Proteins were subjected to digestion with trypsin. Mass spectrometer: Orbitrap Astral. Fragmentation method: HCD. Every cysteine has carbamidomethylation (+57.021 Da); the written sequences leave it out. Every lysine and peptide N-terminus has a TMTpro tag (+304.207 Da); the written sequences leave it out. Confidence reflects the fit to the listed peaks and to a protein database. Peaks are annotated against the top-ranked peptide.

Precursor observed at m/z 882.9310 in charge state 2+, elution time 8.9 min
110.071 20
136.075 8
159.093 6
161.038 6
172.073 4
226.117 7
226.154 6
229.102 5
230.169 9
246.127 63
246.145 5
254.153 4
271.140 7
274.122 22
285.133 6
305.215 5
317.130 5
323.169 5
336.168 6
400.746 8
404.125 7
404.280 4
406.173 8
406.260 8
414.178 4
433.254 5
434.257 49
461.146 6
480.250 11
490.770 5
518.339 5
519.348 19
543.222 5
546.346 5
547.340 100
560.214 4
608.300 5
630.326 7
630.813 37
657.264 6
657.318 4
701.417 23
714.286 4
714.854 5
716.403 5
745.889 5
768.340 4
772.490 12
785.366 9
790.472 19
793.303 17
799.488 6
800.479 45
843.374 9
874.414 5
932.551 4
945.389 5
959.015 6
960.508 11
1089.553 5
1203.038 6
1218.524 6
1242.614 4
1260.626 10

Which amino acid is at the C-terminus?
Asparagine, written N.

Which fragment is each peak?
- 246.145: y2
- 406.173: y3
- 1218.524: y11
- 434.257: b1
- 547.340: b2
- 701.417: b4
- 800.479: b5
- 960.508: b6
- 1089.553: b7
- 1260.626: b9
- 1242.614: b9-H2O
- 406.260: a1
- 519.348: a2
- 772.490: a5
- 874.414: precursor-NH3^2
- 172.073: internal NG
- 246.127: internal CI-CO
- 271.140: internal NGV
- 274.122: internal CI
- 317.130: internal GVC
- 404.125: internal CEN
- 414.178: internal PGVC
- 461.146: internal CENG
- 543.222: internal PGVCE
- 657.264: internal PGVCEN
- 305.215: cleaved tag

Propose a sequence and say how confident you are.
EIPGVCENGVCIN
Chance of being right: 99%

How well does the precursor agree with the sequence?
Using the theoretical m/z of 882.9326, one obtains an error of -1.8 ppm.

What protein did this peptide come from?
Fibrillin-1 (FBN1, P35555), residues 1772 to 1784.